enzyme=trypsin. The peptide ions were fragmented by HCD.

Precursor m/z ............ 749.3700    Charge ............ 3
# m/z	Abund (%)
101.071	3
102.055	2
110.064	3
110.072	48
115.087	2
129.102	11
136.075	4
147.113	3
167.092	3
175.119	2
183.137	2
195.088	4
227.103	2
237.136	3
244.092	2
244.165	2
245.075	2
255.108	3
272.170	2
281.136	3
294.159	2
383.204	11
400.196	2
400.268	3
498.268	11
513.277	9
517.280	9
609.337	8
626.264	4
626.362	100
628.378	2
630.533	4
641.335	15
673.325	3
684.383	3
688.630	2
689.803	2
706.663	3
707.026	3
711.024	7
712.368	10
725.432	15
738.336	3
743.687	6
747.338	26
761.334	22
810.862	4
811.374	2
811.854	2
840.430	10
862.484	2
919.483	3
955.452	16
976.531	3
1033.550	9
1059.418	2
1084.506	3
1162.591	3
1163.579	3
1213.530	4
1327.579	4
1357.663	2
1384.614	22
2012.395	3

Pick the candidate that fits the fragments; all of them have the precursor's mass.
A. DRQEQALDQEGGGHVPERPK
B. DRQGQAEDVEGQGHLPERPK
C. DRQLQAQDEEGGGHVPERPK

Best fit: C
The b and y ion matches total 17 for A, 6 for B and 22 for C.

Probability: 99%
What each peak is: 147.113 -> y1, 244.165 -> y2, 400.268 -> y3, 626.362 -> y5, 725.432 -> y6, 862.484 -> y7, 976.531 -> y9, 1033.550 -> y10, 517.280 -> y10^2, 1162.591 -> y11, 711.024 -> y19^3, 400.196 -> b3, 513.277 -> b4, 641.335 -> b5, 712.368 -> b6, 840.430 -> b7, 955.452 -> b8, 1084.506 -> b9, 1213.530 -> b10, 1327.579 -> b12, 1384.614 -> b13, 761.334 -> b14^2, 810.862 -> b15^2, 129.102 -> y1-H2O, 609.337 -> y5-NH3, 255.108 -> b2-NH3, 743.687 -> p-NH3^3, 167.092 -> internal-GH-CO, 195.088 -> internal-GH, 227.103 -> internal-PE, 237.136 -> internal-HV, 244.092 -> internal-QD, 245.075 -> internal-DE, 383.204 -> internal-PER, 101.071 -> imm. Q, 102.055 -> imm. E, 110.072 -> imm. H